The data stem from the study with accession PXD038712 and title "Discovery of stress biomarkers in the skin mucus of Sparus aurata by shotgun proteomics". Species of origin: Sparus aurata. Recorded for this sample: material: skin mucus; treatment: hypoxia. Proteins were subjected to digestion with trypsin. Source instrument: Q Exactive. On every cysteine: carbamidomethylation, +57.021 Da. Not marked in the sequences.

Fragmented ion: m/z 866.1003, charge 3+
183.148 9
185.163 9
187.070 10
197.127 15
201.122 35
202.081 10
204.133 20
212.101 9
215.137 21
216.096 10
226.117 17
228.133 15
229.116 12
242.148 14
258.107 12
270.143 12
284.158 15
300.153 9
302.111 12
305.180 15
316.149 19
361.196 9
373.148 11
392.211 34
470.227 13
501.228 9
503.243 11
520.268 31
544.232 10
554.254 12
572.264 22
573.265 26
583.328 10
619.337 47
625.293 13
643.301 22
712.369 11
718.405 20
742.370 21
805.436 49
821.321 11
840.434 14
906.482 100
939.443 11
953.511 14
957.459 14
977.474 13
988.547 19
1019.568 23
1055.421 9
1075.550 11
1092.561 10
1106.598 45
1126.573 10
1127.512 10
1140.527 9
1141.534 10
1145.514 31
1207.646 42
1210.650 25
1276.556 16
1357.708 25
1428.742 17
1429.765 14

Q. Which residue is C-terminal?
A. K, that is, lysine.

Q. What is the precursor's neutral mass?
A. 2595.279 Da, the result of (m/z minus 1.00728) times 3.

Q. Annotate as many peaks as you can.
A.
906.482,y9
805.436,y8
619.337,y6
1106.598,y11
1207.646,y12
201.122,internal-SL
392.211,y4
1145.514,b14
520.268,y5
1019.568,y10
572.264,b7
643.301,b8
742.370,b9
215.137,internal-LT
204.133,y2
718.405,y7
1276.556,b15
228.133,internal-VQ
305.180,y3
197.127,internal-LT-H2O
957.459,b12
242.148,b3
625.293,b8-H2O
258.107,internal-AAD
554.254,b7-H2O
939.443,b12-H2O
503.243,y5-NH3
187.070,internal-AD
216.096,internal-QS
1127.512,b14-H2O
501.228,b6

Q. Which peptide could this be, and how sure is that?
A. {"VAADGSAAVGSAMGMLTSLTSVVQSTGK": "99%"}

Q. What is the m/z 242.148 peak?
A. m/z 242.148, ion b3, the first 3 residues (VAA), charge 1+.

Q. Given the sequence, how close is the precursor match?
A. We calculate m/z 866.1034, so the error is -3.6 ppm.

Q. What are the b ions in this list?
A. b3, b6, b7, b8, b9, b12, b14 and b15.

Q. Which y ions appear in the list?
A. y2, y3, y4, y5, y6, y7, y8, y9, y10, y11 and y12.